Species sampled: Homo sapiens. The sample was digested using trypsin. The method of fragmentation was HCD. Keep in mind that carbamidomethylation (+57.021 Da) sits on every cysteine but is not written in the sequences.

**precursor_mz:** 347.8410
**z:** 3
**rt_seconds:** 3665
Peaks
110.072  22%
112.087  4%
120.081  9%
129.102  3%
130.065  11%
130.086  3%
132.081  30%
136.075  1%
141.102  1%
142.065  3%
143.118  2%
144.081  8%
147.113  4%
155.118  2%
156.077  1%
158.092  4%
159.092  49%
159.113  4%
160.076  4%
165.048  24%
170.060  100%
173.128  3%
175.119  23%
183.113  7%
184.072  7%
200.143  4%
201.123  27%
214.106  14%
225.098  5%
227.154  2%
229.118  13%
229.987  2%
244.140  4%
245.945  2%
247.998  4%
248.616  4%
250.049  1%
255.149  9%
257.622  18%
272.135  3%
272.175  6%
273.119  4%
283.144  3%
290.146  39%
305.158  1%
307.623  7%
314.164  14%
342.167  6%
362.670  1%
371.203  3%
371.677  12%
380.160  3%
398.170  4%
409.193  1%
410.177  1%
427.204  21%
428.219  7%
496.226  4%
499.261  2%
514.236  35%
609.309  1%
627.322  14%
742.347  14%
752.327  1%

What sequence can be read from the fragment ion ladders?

The precursor ion at m/z 347.8410 carries charge 3+, so its neutral mass is 1040.501 Da.

We read the y series from the C-terminus, starting from water plus a proton (19.018):
y1 175.119: +156.101 = R
y2 290.146: +115.027 = maybe D
y3 427.204: +137.058 = H
y4 514.236: +87.032 = S
y5 627.322: +113.086 = L/I
y6 742.347: +115.025 = D
From: last y ion; to: whole peptide (MH+); difference: 299.16 = a gap that fits L/I + W (order open)

Reading, N- to C-terminus: [299.16]DLSH[115.027]R (unresolved stretches are given as masses). L is written for L/I.

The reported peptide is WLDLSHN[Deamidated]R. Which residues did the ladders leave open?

The gap of 299.16 is WL, calculated 299.163.
The gap of 115.027 is N[Deamidated], calculated 115.027.
Calculated mass 1040.504 Da; observed 1040.501 Da.

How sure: 99%
Peaks accounted for: 175.119 [y1]; 290.146 [y2]; 427.204 [y3]; 214.106 [y3++]; 514.236 [y4]; 257.622 [y4++]; 627.322 [y5]; 314.164 [y5++]; 742.347 [y6]; 371.677 [y6++]; 428.219 [y7++]; 158.092 [y1-NH3]; 272.135 [y2-H2O]; 273.119 [y2-NH3]; 409.193 [y3-H2O]; 410.177 [y3-NH3]; 496.226 [y4-H2O]; 248.616 [y4-H2O++]; 609.309 [y5-H2O]; 305.158 [y5-H2O++]; 362.670 [y6-H2O++]; 272.175 [a2]; 342.167 [parent-NH3+++]; 173.128 [internal LS-CO]; 183.113 [internal LS-H2O]; 201.123 [internal LS]; 225.098 [internal SH]; 229.118 [internal LD]; 110.072 [imm. H]; 112.087 [imm. R-NH3]; 159.092 [imm. W]